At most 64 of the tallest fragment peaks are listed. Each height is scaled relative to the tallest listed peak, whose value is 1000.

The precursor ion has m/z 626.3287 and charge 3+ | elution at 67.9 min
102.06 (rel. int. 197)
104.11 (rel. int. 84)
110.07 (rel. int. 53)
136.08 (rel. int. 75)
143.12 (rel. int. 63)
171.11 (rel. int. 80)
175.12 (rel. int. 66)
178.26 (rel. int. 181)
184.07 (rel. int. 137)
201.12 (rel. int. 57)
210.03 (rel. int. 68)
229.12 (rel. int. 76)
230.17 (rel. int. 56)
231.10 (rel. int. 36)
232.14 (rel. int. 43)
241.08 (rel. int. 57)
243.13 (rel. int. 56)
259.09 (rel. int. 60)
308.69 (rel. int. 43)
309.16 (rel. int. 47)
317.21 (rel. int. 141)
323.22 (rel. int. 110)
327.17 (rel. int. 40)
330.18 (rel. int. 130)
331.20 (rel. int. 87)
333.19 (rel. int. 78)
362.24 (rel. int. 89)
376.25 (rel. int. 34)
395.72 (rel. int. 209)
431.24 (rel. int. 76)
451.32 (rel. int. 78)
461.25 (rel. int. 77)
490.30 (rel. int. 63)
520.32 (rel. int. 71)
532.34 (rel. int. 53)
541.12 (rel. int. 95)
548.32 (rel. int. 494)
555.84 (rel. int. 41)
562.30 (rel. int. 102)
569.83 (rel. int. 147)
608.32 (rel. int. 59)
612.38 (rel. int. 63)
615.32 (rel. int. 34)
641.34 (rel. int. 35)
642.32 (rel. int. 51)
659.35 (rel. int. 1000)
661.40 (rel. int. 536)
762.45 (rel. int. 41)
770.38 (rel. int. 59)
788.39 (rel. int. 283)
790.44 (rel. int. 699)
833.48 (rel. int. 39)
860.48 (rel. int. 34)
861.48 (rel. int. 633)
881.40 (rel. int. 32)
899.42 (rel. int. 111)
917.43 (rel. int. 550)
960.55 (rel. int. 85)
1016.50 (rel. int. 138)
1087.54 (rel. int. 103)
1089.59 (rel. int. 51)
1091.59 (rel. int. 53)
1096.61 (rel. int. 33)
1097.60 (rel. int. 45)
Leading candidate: (+304.21)-GWLEAVEEPTQTGR - 99%
Modifications: a TMTpro tag on the N-terminus | Error: -0.5 ppm | Explained intensity: 74% | Bonds covered: 13 of 13 | Source protein: Cullin-associated NEDD8-dissociated protein 2 (Cand2, Q6ZQ73) | Protein positions: 411-424 | Protein's organism: Mus musculus | Observed mass: 1875.964 Da
Ions assigned: 175.12 (y1); 232.14 (y2); 333.19 (y3); 461.25 (y4); 562.30 (y5); 659.35 (y6); 330.18 (y6(2+)); 788.39 (y7); 917.43 (y8); 1016.50 (y9); 1087.54 (y10); 362.24 (b1); 548.32 (b2); 661.40 (b3); 790.44 (b4); 861.48 (b5); 960.55 (b6); 1089.59 (b7); 641.34 (y6-18); 642.32 (y6-17); 770.38 (y7-18); 899.42 (y8-18); 520.32 (a2); 762.45 (a4); 833.48 (a5); 143.12 (internal AV-28); 171.11 (internal AV); 201.12 (internal VE-28); 229.12 (internal VE); 231.10 (internal EE-28); 241.08 (internal EE-18); 243.13 (internal LE); 259.09 (internal EE); 309.16 (internal PTQ-18); 327.17 (internal PTQ); 102.06 (imm. E)

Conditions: The specimen is from Mus musculus. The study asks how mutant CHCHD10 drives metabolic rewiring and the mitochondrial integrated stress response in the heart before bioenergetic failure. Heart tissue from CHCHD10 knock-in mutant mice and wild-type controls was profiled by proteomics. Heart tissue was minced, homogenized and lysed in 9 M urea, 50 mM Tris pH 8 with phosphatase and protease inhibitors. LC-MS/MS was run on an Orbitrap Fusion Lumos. Sample conditions: material: heart. The proteins were cleaved with trypsin. Fragmentation by HCD; spectra measured on Orbitrap Fusion Lumos.